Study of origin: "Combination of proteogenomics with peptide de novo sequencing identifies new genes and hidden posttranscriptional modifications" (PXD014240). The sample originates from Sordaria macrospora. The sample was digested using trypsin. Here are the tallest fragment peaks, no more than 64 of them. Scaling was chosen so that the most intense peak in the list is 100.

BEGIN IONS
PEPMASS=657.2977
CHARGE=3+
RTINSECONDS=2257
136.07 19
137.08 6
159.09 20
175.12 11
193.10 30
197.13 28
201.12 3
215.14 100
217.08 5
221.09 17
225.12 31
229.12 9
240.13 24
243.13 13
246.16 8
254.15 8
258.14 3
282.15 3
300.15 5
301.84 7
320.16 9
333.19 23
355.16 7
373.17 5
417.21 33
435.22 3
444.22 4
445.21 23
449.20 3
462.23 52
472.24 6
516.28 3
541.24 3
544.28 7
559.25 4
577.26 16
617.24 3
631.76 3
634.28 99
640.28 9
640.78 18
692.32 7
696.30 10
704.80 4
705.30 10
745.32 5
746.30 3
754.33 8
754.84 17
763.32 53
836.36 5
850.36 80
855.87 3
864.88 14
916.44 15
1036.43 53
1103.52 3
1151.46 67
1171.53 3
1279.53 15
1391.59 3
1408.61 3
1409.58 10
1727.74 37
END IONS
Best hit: ELGYVEKDWSEGDESAR
How sure: secure
Other contenders: nothing close
Modified residues: none
Chemical formula: C84H124N22O33
Error: +0.6 ppm
Matched intensity: 80%
Backbone bonds with an ion: 15 of 16
Species: Sordaria macrospora
Order not shown by the fragments: E1-L2
Assigned peaks: 159.09 [Imm-W], 175.12 [y1], 193.10 [int. GY-CO], 201.12 [int. VE-CO], 215.14 [a2], 217.08 [int. SE], 221.09 [int. GY], 225.12 [b2-H2O], 229.12 [int. VE], 240.13 [int. EK-H2O], 243.13 [b2], 246.16 [y2], 258.14 [int. EK], 282.15 [b3-H2O], 300.15 [b3], 320.16 [int. GYV], 333.19 [y3], 355.16 [int. EKD-H2O], 373.17 [int. EKD], 444.22 [y4-H2O], 445.21 [b4-H2O], 462.23 [y4], 472.24 [int. VEKD], 544.28 [b5-H2O], 559.25 [y5-H2O], 577.26 [y5], 631.76 [y11-NH3++], 634.28 [y6], 640.28 [y11++], 696.30 [y12-NH3++], 704.80 [y12++], 745.32 [y7-H2O], 746.30 [y7-NH3], 754.33 [y13++], 763.32 [y7], 850.36 [y8], 855.87 [y15-NH3++], 916.44 [b8-H2O], 1036.43 [y9], 1151.46 [y10], 1408.61 [y12], 1727.74 [y15]